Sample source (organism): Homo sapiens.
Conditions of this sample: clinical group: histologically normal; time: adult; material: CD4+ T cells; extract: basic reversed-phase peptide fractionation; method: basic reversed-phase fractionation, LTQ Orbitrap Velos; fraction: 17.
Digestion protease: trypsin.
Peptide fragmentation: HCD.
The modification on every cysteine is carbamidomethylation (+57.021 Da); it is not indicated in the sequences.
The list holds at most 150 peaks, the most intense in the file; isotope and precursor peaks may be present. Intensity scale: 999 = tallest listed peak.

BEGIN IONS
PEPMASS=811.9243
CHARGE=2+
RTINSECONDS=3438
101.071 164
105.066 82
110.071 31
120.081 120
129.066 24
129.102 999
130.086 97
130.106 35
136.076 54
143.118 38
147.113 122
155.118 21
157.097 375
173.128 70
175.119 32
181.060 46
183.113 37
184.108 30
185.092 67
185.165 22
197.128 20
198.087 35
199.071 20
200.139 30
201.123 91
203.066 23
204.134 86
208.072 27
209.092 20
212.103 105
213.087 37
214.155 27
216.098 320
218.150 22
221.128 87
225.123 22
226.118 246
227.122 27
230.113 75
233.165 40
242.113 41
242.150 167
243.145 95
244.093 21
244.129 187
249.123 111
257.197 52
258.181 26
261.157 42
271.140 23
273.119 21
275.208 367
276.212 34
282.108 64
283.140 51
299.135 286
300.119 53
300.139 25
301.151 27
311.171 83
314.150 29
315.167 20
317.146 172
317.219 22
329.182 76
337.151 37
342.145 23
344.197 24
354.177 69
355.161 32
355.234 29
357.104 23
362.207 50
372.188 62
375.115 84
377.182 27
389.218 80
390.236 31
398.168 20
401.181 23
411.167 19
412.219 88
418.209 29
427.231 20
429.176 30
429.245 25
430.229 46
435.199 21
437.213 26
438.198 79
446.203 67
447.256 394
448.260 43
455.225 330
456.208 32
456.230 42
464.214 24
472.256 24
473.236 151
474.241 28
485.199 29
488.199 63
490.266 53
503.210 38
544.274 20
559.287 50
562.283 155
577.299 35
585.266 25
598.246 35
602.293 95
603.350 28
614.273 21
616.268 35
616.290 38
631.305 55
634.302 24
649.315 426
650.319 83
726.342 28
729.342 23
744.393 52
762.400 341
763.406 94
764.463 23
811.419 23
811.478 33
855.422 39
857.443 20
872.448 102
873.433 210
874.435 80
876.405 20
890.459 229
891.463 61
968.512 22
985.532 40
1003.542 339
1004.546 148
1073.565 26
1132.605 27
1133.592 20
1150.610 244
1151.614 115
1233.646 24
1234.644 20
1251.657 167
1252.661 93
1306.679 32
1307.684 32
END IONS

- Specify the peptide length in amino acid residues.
  14 residues.

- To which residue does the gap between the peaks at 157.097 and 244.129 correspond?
  Subtraction gives 87.032, which matches the residue mass of serine (S) (87.032).

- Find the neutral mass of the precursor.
  The calculation (m/z − 1.00728) × 2 returns 1621.834 Da.

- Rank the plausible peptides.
  (+43.01)-LSQTFLQLSDGDKK
Certainty: high

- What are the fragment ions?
  101.07,Q immonium
120.08,F immonium
129.10,a1
130.09,y1-NH3
130.11,a1 M+1
147.11,y1
157.10,b1
173.13,internal LS-CO
183.11,internal LS-H2O
198.09,internal SQ-H2O
201.12,internal LS
203.07,internal SD
212.10,internal QT-H2O
214.16,internal LQ-CO
216.10,internal SQ
221.13,internal TF-CO
226.12,b2-H2O
227.12,b2-H2O M+1
230.11,internal QT
242.15,internal LQ
244.13,b2
249.12,internal TF
257.20,y2-H2O
258.18,y2-NH3
275.21,y2
276.21,y2 M+1
299.14,internal SQT-H2O
300.14,internal SQT-H2O M+1
301.15,internal GDK
311.17,internal QLS-H2O
317.15,internal SQT
329.18,internal QLS
344.20,a3
354.18,b3-H2O
355.16,b3-NH3
355.23,internal LQL
362.21,internal TFL
372.19,b3
375.12,internal SDGD
377.18,internal QTF
389.22,internal FLQ
390.24,y3
429.25,y4-H2O
430.23,y4-NH3
447.26,y4
448.26,y4 M+1
455.23,b4-H2O
456.21,b4-NH3
456.23,b4-H2O M+1
464.21,internal SQTF
473.24,b4
474.24,b4 M+1
490.27,internal QTFL
544.27,y5-H2O
562.28,y5
602.29,b5-H2O
631.31,y6-H2O
649.32,y6
650.32,y6 M+1
744.39,y7-H2O
762.40,y7
763.41,y7 M+1
872.45,y8-H2O
873.43,y8-NH3
874.44,y8-NH3 M+1
890.46,y8
891.46,y8 M+1
985.53,y9-H2O
1003.54,y9
1004.55,y9 M+1
1132.61,y10-H2O
1133.59,y10-NH3
1150.61,y10
1151.61,y10 M+1
1233.65,y11-H2O
1234.64,y11-H2O M+1
1251.66,y11
1252.66,y11 M+1

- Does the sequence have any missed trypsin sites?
  1 skipped, after K13.

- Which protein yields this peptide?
  Dedicator of cytokinesis protein 2 (DOCK2, Q92608), residues 1783 to 1796.

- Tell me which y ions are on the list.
  y1, y2, y3, y4, y5, y6, y7, y8, y9, y10 and y11.